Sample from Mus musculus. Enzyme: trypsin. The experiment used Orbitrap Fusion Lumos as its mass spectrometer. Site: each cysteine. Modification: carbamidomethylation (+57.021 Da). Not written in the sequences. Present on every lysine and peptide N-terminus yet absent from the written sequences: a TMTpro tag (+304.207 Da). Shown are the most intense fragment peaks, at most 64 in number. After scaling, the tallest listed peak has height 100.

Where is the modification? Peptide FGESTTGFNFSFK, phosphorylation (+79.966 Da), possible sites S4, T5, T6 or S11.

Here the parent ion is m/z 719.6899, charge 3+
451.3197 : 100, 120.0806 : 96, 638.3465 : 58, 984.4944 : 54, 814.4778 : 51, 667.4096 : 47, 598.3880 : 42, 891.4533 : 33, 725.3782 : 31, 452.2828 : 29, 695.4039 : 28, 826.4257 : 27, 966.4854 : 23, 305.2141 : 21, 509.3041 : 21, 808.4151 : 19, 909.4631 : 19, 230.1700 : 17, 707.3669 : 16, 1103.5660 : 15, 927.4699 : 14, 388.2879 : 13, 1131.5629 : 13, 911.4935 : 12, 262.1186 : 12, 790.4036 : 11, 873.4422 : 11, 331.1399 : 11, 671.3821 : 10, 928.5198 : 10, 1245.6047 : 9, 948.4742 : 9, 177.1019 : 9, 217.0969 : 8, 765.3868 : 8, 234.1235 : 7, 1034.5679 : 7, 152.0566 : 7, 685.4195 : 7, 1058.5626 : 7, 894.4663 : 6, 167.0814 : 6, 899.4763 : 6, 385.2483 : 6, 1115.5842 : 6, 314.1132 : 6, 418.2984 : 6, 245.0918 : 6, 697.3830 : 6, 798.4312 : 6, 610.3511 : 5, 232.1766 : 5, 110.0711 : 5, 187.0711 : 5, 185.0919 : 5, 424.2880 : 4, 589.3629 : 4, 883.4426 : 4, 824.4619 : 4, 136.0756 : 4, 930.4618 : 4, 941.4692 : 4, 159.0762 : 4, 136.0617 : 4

S11 is the modified position, so the peptide reads FGESTTGFNFS(+79.97)FK. The fragment evidence, b6 at 927.4699, b7 at 984.4944 and b8 at 1131.5629, agrees with S11 but not with T6. ion(s): b5 at 826.4257, b6 at 927.4699 and b7 at 984.4944 | fits: S11 | does not fit: T5. The ion evidence from b4 at 725.3782, b5 at 826.4257 and b7 at 984.4944 matches a modified S11 and not a modification on S4.

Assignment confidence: very strong
Peak annotations: 451.3197 is y1; 598.3880 is y2; 765.3868 is y3; 452.2828 is b1; 509.3041 is b2; 638.3465 is b3; 725.3782 is b4; 826.4257 is b5; 927.4699 is b6; 984.4944 is b7; 1131.5629 is b8; 1245.6047 is b9; 667.4096 is y3-H3PO4; 814.4778 is y4-H3PO4; 928.5198 is y5-H3PO4; 707.3669 is b4-H2O; 808.4151 is b5-H2O; 909.4631 is b6-H2O; 966.4854 is b7-H2O; 424.2880 is a1; 610.3511 is a3; 697.3830 is a4; 798.4312 is a5; 899.4763 is a6; 1103.5660 is a8; 159.0762 is int. TG; 187.0711 is int. GE; 234.1235 is int. FN-CO; 262.1186 is int. FN; 120.0806 is F immonium; 305.2141 is cleaved tag